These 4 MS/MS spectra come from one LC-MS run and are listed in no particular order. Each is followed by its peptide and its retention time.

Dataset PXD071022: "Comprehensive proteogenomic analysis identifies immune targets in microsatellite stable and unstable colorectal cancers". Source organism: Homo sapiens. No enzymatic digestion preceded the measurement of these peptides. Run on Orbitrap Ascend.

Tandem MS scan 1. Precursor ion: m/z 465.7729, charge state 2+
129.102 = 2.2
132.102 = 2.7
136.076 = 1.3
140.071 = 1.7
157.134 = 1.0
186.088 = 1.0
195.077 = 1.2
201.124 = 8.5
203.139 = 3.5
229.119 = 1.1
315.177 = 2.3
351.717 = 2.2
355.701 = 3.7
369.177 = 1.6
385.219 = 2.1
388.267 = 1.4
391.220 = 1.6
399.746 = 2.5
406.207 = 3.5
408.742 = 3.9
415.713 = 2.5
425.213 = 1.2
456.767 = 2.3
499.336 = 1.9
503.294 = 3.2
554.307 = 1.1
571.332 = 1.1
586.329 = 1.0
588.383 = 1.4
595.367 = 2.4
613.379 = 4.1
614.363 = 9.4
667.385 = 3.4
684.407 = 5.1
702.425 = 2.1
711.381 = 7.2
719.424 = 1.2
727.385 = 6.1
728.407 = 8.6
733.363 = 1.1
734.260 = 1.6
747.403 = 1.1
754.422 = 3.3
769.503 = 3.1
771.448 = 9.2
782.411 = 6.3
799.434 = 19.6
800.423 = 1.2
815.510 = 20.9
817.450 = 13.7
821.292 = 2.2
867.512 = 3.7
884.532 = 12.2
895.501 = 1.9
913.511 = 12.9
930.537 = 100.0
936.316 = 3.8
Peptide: DLRTKNAL [firm]
Annotation: [(132.10, "y1"), (201.12, "a2"), (203.14, "y2"), (229.12, "b2"), (351.72, "y6 2+"), (355.70, "b6-H2O 2+"), (385.22, "b3"), (391.22, "b7-H2O 2+"), (399.75, "y7-NH3 2+"), (456.77, "p-H2O 2+"), (499.34, "LRTK internal"), (614.36, "b5"), (702.43, "y6"), (711.38, "b6-NH3"), (728.41, "b6"), (771.45, "a7"), (782.41, "b7-NH3"), (799.43, "b7"), (815.51, "y7"), (930.54, "p")]
RT: 30.9 min

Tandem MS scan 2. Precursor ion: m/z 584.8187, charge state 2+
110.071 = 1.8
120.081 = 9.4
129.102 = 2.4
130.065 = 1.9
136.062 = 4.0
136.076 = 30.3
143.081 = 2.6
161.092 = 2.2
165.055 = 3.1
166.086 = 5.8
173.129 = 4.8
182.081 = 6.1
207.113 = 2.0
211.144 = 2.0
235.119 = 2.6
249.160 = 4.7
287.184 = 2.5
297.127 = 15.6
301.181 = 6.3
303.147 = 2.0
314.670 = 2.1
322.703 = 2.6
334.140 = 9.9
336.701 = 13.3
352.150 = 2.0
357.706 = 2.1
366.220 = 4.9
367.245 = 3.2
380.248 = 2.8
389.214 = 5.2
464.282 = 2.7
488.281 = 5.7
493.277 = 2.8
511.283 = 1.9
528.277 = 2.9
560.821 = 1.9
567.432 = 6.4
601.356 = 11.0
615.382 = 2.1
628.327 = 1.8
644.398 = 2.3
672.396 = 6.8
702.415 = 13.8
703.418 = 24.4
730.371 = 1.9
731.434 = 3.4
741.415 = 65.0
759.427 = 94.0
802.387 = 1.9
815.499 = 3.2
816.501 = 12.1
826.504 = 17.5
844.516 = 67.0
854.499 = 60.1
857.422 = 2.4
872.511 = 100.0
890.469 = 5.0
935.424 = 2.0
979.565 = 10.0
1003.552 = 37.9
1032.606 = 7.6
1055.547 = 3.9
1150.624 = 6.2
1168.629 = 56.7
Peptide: LPRPHASIMF [firm]
Annotation: [(110.07, "imm. H"), (120.08, "imm. F"), (166.09, "y1"), (211.14, "b2"), (235.12, "PH internal"), (297.13, "y2"), (301.18, "b5 2+"), (336.70, "b6 2+"), (367.25, "b3"), (493.28, "b9-H2O 2+"), (528.28, "y9 2+"), (601.36, "b5"), (644.40, "a6"), (672.40, "b6"), (731.43, "a7"), (741.42, "b7-H2O"), (759.43, "b7"), (802.39, "y7"), (844.52, "a8"), (854.50, "b8-H2O"), (872.51, "b8"), (1003.55, "b9"), (1055.55, "y9"), (1168.63, "p")]
Further peaks fit a co-eluting peptide: STYISILNQK/2 at m/z 583.83, with b3 352.15, y3 389.21, y5 615.38, y6 702.42, y7 815.50
RT: 72.9 min

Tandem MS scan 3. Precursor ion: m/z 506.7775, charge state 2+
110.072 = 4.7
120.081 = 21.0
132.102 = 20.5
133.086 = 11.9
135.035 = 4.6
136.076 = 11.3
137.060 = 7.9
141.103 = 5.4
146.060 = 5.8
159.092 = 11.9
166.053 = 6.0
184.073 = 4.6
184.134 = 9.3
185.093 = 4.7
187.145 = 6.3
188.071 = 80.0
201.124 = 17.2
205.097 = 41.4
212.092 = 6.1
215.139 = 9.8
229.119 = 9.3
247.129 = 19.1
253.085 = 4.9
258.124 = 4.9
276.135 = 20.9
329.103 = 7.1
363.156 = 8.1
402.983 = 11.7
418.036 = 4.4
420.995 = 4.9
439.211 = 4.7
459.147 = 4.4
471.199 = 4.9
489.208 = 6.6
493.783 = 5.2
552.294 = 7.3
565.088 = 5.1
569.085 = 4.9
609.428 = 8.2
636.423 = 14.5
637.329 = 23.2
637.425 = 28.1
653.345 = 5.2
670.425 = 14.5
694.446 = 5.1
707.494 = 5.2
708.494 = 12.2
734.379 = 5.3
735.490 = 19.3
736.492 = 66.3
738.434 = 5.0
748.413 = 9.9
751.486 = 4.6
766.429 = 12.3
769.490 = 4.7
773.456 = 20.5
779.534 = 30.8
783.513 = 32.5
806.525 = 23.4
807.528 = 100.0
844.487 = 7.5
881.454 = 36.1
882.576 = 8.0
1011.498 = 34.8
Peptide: FPHGITLDL [firm]
Annotation: [(110.07, "imm. H"), (120.08, "imm. F"), (132.10, "y1"), (229.12, "y2-H2O"), (247.13, "y2"), (439.21, "b4"), (552.29, "b5"), (653.35, "b6"), (738.43, "a7"), (748.41, "b7-H2O"), (766.43, "b7"), (881.45, "b8")]
RT: 98.9 min

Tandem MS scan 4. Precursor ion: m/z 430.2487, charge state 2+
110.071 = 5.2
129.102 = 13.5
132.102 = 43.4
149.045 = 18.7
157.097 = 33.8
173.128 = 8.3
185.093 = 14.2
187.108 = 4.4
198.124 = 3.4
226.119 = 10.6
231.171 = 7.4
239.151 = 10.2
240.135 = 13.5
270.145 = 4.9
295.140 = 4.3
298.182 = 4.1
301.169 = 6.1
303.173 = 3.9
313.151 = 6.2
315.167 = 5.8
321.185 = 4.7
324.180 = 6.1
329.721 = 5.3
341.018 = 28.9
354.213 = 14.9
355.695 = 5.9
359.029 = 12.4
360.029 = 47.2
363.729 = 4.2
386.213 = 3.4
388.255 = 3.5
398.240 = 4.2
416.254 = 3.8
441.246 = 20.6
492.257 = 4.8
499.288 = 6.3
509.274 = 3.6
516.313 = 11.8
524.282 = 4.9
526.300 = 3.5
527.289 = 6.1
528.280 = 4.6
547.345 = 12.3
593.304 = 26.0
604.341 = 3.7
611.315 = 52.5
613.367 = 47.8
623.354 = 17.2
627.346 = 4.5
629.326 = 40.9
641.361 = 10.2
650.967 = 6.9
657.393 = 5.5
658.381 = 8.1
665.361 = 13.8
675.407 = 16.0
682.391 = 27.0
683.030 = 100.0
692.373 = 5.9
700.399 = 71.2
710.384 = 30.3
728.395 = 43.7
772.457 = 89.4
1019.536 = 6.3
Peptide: SPQKSTVL [firm]
Annotation: [(132.10, "y1"), (157.10, "a2"), (185.09, "b2"), (198.12, "PQ-CO internal"), (226.12, "PQ internal"), (231.17, "y2"), (295.14, "b3-H2O"), (313.15, "b3"), (315.17, "b6 2+"), (354.21, "PQK internal"), (355.70, "b7-H2O 2+"), (416.25, "KSTV internal"), (441.25, "b4"), (528.28, "b5"), (547.35, "y5"), (611.32, "b6-H2O"), (629.33, "b6"), (641.36, "PQKSTV internal"), (657.39, "y6-H2O"), (658.38, "y6-NH3"), (675.41, "y6"), (700.40, "a7"), (710.38, "b7-H2O"), (728.40, "b7"), (772.46, "y7")]
RT: 26.9 min